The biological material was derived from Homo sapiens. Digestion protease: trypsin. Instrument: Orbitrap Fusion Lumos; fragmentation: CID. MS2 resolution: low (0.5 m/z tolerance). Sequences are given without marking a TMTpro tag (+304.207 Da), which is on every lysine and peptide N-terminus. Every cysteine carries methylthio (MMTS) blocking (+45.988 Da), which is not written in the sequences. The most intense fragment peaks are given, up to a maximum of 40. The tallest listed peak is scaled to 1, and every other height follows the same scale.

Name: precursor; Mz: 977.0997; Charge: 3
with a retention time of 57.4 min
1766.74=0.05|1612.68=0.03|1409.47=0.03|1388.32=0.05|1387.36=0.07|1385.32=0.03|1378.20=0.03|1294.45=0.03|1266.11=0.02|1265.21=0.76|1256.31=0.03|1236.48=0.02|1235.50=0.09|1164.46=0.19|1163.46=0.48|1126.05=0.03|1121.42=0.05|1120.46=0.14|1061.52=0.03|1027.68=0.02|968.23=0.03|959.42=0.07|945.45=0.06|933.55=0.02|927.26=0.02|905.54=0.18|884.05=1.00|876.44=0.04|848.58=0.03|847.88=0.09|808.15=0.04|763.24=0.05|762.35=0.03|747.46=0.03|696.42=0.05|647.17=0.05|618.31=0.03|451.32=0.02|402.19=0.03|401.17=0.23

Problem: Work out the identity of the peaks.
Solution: 884.05 -> b12^2, 1265.21 -> b18^2, 1163.46 -> y9, 401.17 -> y3, 1164.46 -> y9 isotope, 905.54 -> y14^2, 1120.46 -> b7, 847.88 -> y13^2, 1235.50 -> b8, 1766.74 -> b12, 696.42 -> b9^2, 1121.42 -> b7 isotope, 876.44 -> b5, 808.15 -> y6, 1126.05 -> b16^2, 1378.20 -> b20^2, 747.46 -> b4, 402.19 -> y3 isotope, 1061.52 -> b15^2, 618.31 -> b3, 1236.48 -> b8 isotope

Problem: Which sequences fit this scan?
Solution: ALEEEEDDRPYDPEEEYDPER, confident, 99%

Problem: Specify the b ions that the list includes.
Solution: b3, b4, b5, b7, b8, b9, b12, b15, b16, b18 and b20.

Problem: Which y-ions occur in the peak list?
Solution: y3, y6, y9, y13 and y14.

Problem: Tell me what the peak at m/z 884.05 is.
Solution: m/z 884.05 is assigned as b12^2, that is, the first 12 residues (ALEEEEDDRPYD), charge 2+.